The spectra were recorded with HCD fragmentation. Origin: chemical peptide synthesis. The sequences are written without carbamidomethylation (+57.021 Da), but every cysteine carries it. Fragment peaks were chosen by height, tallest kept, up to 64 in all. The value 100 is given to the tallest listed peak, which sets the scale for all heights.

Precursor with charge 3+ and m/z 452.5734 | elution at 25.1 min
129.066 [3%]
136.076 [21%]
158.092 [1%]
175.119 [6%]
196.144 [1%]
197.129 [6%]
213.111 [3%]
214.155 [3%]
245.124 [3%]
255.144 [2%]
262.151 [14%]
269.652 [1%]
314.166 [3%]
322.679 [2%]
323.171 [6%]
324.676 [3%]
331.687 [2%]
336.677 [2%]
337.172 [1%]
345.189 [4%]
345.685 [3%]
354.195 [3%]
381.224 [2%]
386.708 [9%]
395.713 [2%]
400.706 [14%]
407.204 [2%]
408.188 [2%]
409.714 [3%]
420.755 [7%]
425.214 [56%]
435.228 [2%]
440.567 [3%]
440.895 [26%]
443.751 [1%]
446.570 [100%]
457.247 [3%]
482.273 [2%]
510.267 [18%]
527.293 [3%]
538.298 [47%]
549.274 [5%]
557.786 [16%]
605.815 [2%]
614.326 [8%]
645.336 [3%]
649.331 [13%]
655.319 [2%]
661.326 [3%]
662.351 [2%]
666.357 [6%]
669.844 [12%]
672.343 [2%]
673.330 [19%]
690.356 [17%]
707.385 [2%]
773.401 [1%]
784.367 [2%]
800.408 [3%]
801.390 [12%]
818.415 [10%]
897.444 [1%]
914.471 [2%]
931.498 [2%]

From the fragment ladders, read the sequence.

Precursor neutral mass is 1354.698 Da (m/z 452.5734, charge state 3+).

y series, C-terminal end first, starting from the mass of water plus a proton (19.018):
y1 175.119: +156.101 = R
y2 262.151: +87.032 = S
y3 425.214: +163.063 = Y
y4 538.298: +113.084 = L/I
y5 666.357: +128.059 = Q
From the last y ion to the whole peptide (MH+): 689.35 = unidentified residues

b series, reading in from the N-terminus, initial value a proton (1.007):
b 527.293: +526.286 = unidentified residues
b 690.356: +163.063 = Y
b 818.415: +128.059 = Q
b 931.498: +113.083 = L/I
From the end of the b ladder to the whole peptide (MH+, less water): 406.20 = unidentified residues

These steps get as far as {526.286}YQLYSR, leaving the gaps open. Read L as L or I.

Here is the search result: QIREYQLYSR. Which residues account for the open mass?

QIRE weighs 526.286, for the gap of 526.286.
Total: 1354.699 Da calculated, 1354.698 Da from the precursor.

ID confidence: 99%
Annotation: 175.12 -> y1+ | 262.15 -> y2+ | 425.21 -> y3+ | 213.11 -> y3++ | 538.30 -> y4+ | 269.65 -> y4++ | 666.36 -> y5+ | 557.79 -> y8++ | 614.33 -> y9++ | 527.29 -> b4+ | 690.36 -> b5+ | 345.69 -> b5++ | 818.42 -> b6+ | 409.71 -> b6++ | 931.50 -> b7+ | 158.09 -> y1-NH3+ | 245.12 -> y2-NH3+ | 407.20 -> y3-H2O+ | 408.19 -> y3-NH3+ | 649.33 -> y5-NH3+ | 324.68 -> y5-H2O++ | 549.27 -> y8-NH3++ | 605.82 -> y9-NH3++ | 381.22 -> b3-NH3+ | 510.27 -> b4-NH3+ | 255.14 -> b4-H2O++ | 672.34 -> b5-H2O+ | 673.33 -> b5-NH3+ | 336.68 -> b5-H2O++ | 337.17 -> b5-NH3++ | 800.41 -> b6-H2O+ | 801.39 -> b6-NH3+ | 400.71 -> b6-H2O++ | 914.47 -> b7-NH3+ | 457.25 -> b7-H2O++ | 214.16 -> a2+ | 446.57 -> precursor-H2O+++ | 136.08 -> immonium Y